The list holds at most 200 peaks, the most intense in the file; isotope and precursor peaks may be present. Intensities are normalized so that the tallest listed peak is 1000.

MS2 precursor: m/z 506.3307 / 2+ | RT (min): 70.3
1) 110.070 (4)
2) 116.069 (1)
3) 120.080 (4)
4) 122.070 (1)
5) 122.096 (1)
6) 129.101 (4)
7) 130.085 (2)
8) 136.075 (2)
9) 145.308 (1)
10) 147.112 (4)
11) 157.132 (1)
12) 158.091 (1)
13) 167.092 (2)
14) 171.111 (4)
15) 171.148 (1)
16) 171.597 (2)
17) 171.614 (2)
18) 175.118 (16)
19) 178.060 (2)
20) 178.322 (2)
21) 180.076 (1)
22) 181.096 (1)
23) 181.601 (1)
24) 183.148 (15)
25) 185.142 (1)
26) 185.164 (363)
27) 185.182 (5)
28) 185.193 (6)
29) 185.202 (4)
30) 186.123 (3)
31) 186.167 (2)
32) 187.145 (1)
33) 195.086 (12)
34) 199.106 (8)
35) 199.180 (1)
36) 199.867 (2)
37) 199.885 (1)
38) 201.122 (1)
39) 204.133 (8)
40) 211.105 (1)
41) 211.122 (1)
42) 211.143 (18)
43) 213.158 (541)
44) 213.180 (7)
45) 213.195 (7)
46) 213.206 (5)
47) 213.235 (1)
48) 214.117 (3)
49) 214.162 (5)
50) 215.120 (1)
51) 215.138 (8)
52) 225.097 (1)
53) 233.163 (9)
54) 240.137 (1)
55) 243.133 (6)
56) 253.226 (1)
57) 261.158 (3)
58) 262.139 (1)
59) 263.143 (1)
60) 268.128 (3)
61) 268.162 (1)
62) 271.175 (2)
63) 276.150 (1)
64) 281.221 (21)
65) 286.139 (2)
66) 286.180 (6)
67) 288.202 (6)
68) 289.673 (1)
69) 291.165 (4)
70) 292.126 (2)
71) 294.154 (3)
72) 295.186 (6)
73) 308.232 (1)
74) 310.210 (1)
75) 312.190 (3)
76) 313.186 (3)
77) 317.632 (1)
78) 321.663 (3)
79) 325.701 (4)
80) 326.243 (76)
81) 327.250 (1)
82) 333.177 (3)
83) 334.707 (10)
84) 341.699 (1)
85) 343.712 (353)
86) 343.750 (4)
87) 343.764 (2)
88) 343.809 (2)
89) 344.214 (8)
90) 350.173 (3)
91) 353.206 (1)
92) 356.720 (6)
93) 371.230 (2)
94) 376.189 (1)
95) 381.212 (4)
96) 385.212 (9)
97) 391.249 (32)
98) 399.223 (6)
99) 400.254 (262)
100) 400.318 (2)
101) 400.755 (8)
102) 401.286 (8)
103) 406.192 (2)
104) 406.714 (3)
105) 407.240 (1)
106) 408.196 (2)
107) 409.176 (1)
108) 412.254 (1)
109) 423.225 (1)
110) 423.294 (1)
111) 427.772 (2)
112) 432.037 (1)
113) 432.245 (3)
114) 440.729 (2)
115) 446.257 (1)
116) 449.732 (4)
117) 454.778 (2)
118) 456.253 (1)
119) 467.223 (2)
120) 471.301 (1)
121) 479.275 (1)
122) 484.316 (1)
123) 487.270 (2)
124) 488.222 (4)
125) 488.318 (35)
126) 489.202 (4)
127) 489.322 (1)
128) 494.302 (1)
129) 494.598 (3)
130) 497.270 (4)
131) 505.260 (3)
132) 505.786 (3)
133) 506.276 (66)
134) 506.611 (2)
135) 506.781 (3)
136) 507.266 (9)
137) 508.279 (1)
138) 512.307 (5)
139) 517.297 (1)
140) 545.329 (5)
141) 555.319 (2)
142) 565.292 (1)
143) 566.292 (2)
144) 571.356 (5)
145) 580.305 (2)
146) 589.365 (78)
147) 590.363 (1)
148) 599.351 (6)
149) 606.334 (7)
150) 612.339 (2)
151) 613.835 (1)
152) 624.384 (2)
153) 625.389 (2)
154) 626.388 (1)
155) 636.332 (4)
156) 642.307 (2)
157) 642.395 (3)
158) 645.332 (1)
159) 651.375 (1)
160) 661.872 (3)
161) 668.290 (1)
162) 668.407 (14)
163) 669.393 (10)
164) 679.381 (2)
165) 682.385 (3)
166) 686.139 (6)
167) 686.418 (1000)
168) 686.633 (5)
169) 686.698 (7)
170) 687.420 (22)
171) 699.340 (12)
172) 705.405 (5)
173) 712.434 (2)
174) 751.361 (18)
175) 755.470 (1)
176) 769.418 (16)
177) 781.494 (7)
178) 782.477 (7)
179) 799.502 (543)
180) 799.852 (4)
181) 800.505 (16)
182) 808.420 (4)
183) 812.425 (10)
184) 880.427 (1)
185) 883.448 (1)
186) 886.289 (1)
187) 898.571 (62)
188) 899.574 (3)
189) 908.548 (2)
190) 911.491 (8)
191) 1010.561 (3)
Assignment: IVLPTSIIR
Estimated confidence: near certain
PTMs: none | Monoisotopic mass: 1010.6488 Da | Share of listed intensity explained: 87% | Bond coverage: 8 of 8 | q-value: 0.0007 | Neutral mass: 1010.647 Da | Order not fixed by the main ion series: none
Fragment annotation:
m/z 686.418: y6
m/z 799.502: y7
m/z 213.158: b2
m/z 185.164: a2
m/z 343.712: y6++
m/z 400.254: y7++
m/z 589.365: y5
m/z 326.243: b3
m/z 898.571: y8
m/z 488.318: y4
m/z 391.249: y7-H2O++
m/z 687.420: y6 isotope
m/z 211.143: LP internal
m/z 175.118: y1
m/z 800.505: y7 isotope
m/z 183.148: LP-CO internal
m/z 668.407: y6-H2O
m/z 334.707: y6-H2O++
m/z 669.393: y6-NH3
m/z 401.286: y3
m/z 400.755: y7++ isotope
m/z 199.106: PT internal
m/z 781.494: y7-H2O
m/z 782.477: y7-NH3
m/z 286.180: y5-H2O++
m/z 399.223: LPTS internal
m/z 288.202: y2
m/z 295.186: y5++
m/z 512.307: PTSII internal
m/z 571.356: y5-H2O
m/z 171.111: PT-CO internal
m/z 312.190: LPT internal
m/z 268.128: PTS-H2O internal
m/z 899.574: y8 isotope
m/z 271.175: y2-NH3
m/z 286.139: PTS internal
m/z 308.232: b3-H2O
m/z 310.210: VLP internal
m/z 590.363: y5 isotope
m/z 201.122: SI internal
m/z 158.091: y1-NH3
m/z 423.294: b4
m/z 489.322: y4 isotope
m/z 181.096: PT-H2O internal
Likely co-fragmented peptide: GHVNVVVIGHVDSGK, 3+, precursor 506.28. Ions: y1 147.112, b2 195.086, y2 204.133, y3 291.165, b3 294.154, y4 406.192, b4 408.196, y5 505.260, b5 507.266, b6 606.334, y7 699.340, b7 705.405, y8 812.425, y9 911.491, y10 1010.561

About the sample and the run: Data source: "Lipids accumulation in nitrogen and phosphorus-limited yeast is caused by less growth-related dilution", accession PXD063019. Species listed for the study: Yarrowia lipolytica and Rhodotorula toruloides. The sample: strain: IFO0880; material: cells; method: label-free data-dependent acquisition, Orbitrap Fusion Lumos. Proteolytic enzyme: trypsin. Fragmentation | HCD.